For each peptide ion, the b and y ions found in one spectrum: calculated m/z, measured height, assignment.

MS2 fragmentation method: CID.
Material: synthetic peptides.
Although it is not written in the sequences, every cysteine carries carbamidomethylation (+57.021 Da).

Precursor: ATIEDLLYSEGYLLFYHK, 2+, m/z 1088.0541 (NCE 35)
  415.219[20] (b4)
  447.235[130] (y3)
  530.246[60] (b5)
  594.303[290] (y4)
  643.330[100] (b6)
  707.388[210] (y5)
  710.351[30] (y11++)
  756.414[120] (b7)
  820.472[210] (y6)
  823.435[60] (y13++)
  880.948[40] (y14++)
  919.477[110] (b8)
  945.470[110] (y15++)
  983.535[160] (y7)
  1002.012[110] (y16++)
  1006.509[50] (b9)
  1015.001[20] (b17++)
  1040.556[549] (y8)
  1052.536[20] (y17++)
  1135.552[30] (b10)
  1169.599[290] (y9)
  1192.573[40] (b11)
  1256.631[879] (y10)
  1355.637[60] (b12)
  1419.694[999] (y11)
  1468.721[80] (b13)
  1532.778[340] (y12)
  1581.805[60] (b14)
  1645.862[80] (y13)
  1728.873[30] (b15)
  1760.889[50] (y14)
  1889.932[20] (y15)
  1891.936[10] (b16)

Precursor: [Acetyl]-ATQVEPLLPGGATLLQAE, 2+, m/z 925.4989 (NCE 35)
  343.161[50] (b3)
  347.156[20] (y3)
  442.230[190] (b4)
  460.240[30] (y4)
  571.272[260] (b5)
  573.324[20] (y5)
  668.325[20] (b6)
  674.372[20] (y6)
  781.409[310] (b7)
  802.430[20] (y8)
  859.452[10] (y9)
  894.493[669] (b8)
  956.505[999] (y10)
  1069.589[140] (y11)
  1176.626[20] (b12)
  1279.726[280] (y13)
  1390.758[20] (b14)
  1408.768[80] (y14)
  1503.842[40] (b15)

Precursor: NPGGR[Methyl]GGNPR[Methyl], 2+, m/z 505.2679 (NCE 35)
  189.135[60] (y1)
  212.103[80] (b2)
  248.635[10] (b5++)
  269.124[30] (b3)
  277.146[20] (b6++)
  286.187[80] (y2)
  305.656[10] (b7++)
  326.146[50] (b4)
  342.699[20] (y6++)
  362.678[20] (b8++)
  371.209[20] (y7++)
  399.720[160] (y8++)
  400.230[30] (y3)
  411.204[120] (b9++)
  448.246[110] (y9++)
  457.252[50] (y4)
  496.263[999] (b5)
  514.273[170] (y5)
  553.284[10] (b6)
  610.306[50] (b7)
  684.390[30] (y6)
  724.349[180] (b8)
  798.433[30] (y8)
  821.401[70] (b9)

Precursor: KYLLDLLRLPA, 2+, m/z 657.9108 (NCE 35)
  187.108[80] (y2)
  292.166[120] (b2)
  300.192[160] (y3)
  341.734[30] (y6++)
  405.250[180] (b3)
  455.790[50] (y8++)
  456.293[549] (y4)
  508.319[380] (b8++)
  518.334[300] (b4)
  564.861[579] (b9++)
  569.377[509] (y5)
  593.863[20] (y10++)
  613.387[330] (b10++)
  633.361[480] (b5)
  682.461[769] (y6)
  746.445[180] (b6)
  797.488[999] (y7)
  859.529[310] (b7)
  910.572[769] (y8)
  1015.630[370] (b8)
  1023.656[949] (y9)
  1128.714[839] (b9)
  1186.719[769] (y10)

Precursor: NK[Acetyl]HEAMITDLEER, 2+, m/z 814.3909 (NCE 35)
  285.156[90] (b2)
  304.162[120] (y2)
  377.171[20] (b6++)
  422.215[80] (b3)
  433.204[40] (y3)
  546.288[300] (y4)
  551.257[170] (b4)
  598.292[10] (b10++)
  622.294[170] (b5)
  661.315[100] (y5)
  662.814[40] (b11++)
  672.317[999] (y11++)
  727.335[10] (b12++)
  753.335[230] (b6)
  757.369[160] (y12++)
  762.363[599] (y6)
  866.419[220] (b7)
  875.447[320] (y7)
  967.467[50] (b8)
  1006.487[410] (y8)
  1077.525[609] (y9)
  1082.494[190] (b9)
  1195.578[60] (b10)
  1206.567[430] (y10)
  1324.620[80] (b11)
  1343.626[390] (y11)
  1453.663[40] (b12)